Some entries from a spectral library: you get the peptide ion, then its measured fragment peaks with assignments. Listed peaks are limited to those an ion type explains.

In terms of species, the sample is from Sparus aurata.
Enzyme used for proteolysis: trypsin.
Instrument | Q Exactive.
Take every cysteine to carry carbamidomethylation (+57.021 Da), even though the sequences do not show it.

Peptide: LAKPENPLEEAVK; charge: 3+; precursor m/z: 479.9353
129.102 | 100 (y1-H2O)
147.112 | 59 (y1)
575.301 | 45 (y5)
653.358 | 39 (b6)
130.086 | 33 (y1-NH3)
688.381 | 29 (y6)
785.436 | 29 (y7)
157.133 | 23 (a2)
102.055 | 21 (immonium E)
393.222 | 20 (y7++)
341.144 | 17 (int. PEN)
246.180 | 17 (y2)
330.128 | 15 (int. EEA)
185.128 | 15 (b2)
1125.572 | 13 (y10)
563.291 | 12 (y10++)
446.259 | 11 (y4)
317.217 | 11 (y3)
540.266 | 10 (int. PLEEA)
636.331 | 10 (b6-NH3)
627.339 | 8 (y11++)
197.127 | 8 (b4-NH3++)
557.290 | 8 (y5-H2O)
Conf.: almost certain

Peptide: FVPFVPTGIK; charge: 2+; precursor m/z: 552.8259
86.097 | 100 (immonium L/I)
120.080 | 32 (immonium F)
515.316 | 26 (y5)
219.148 | 23 (a2)
429.756 | 23 (y8++)
245.127 | 19 (int. PF)
147.112 | 17 (y1)
129.102 | 16 (y1-H2O)
84.081 | 16 (immonium K-NH3)
217.132 | 14 (int. PF-CO)
130.086 | 14 (y1-NH3)
614.384 | 12 (y6)
858.503 | 10 (y8)
761.452 | 10 (y7)
256.128 | 5 (int. PTG)
344.195 | 5 (b3)
247.143 | 4 (b2)
369.211 | 4 (int. PTGI)
169.133 | 3 (int. VP-CO)
197.127 | 2 (int. VP)
317.217 | 2 (y3)
260.195 | 2 (y2)
Conf.: almost certain

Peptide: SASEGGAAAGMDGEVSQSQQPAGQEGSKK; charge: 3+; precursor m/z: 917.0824
901.470 | 100 (y9)
1095.499 | 59 (y22++)
1024.465 | 45 (y20++)
1188.544 | 36 (y25++ M+1)
1059.989 | 35 (y21++)
1460.709 | 32 (y14 M+1)
1459.705 | 27 (y14)
217.081 | 24 (int. SE)
1244.616 | 23 (y12)
1188.046 | 20 (y25++)
733.382 | 19 (y7)
274.102 | 18 (int. SEG)
357.139 | 18 (b4-H2O)
228.096 | 18 (b3-H2O)
872.927 | 18 (y17++)
246.107 | 17 (b3)
1558.779 | 15 (y15)
1131.021 | 15 (y23++)
1372.677 | 14 (y13)
1012.501 | 14 (y10-NH3)
419.260 | 12 (y4)
930.442 | 12 (y18++)
451.239 | 12 (y9++)
216.097 | 11 (int. SQ)
257.123 | 11 (int. QQ)
1296.088 | 11 (y27++)
275.206 | 10 (y2)
631.267 | 10 (b8)
548.302 | 10 (y5)
199.071 | 10 (int. SE-H2O)
229.129 | 9 (int. QQ-CO)
Conf.: almost certain